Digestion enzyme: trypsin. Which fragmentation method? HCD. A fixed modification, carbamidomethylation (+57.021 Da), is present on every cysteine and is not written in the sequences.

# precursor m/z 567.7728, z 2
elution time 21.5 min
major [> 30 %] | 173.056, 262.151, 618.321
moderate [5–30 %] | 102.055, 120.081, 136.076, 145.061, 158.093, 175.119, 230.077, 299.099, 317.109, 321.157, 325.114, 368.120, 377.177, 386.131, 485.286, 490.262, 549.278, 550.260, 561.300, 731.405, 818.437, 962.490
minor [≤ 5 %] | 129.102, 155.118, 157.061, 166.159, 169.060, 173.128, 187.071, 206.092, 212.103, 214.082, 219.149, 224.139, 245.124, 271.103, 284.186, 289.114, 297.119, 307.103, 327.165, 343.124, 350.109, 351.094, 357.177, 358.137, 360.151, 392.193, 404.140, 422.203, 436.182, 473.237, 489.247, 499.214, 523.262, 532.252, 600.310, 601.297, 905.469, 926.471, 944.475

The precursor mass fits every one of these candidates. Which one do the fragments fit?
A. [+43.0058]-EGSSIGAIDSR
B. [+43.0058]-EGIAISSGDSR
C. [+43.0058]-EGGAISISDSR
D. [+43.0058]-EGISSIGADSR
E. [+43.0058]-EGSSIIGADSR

A, sequence [+43.0058]-EGSSIGAIDSR. Compare the matched b and y ions: 14 for A, 7 for B, 8 for C, 8 for D and 12 for E.

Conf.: 90%
Fragment assignments:
m/z 102.055: immonium E
m/z 145.061: a1
m/z 158.093: y1-NH3
m/z 173.056: b1
m/z 175.119: y1
m/z 230.077: b2
m/z 245.124: y2-NH3
m/z 262.151: y2
m/z 289.114: a3
m/z 299.099: b3-H2O
m/z 317.109: b3
m/z 357.177: int GAID
m/z 360.151: y3-NH3
m/z 377.177: y3
m/z 386.131: b4-H2O
m/z 404.140: b4
m/z 473.237: y4-NH3
m/z 490.262: y4
m/z 499.214: b5-H2O
m/z 561.300: y5
m/z 600.310: y6-H2O
m/z 601.297: y6-NH3
m/z 618.321: y6
m/z 731.405: y7
m/z 818.437: y8
m/z 905.469: y9
m/z 944.475: y10-H2O
m/z 962.490: y10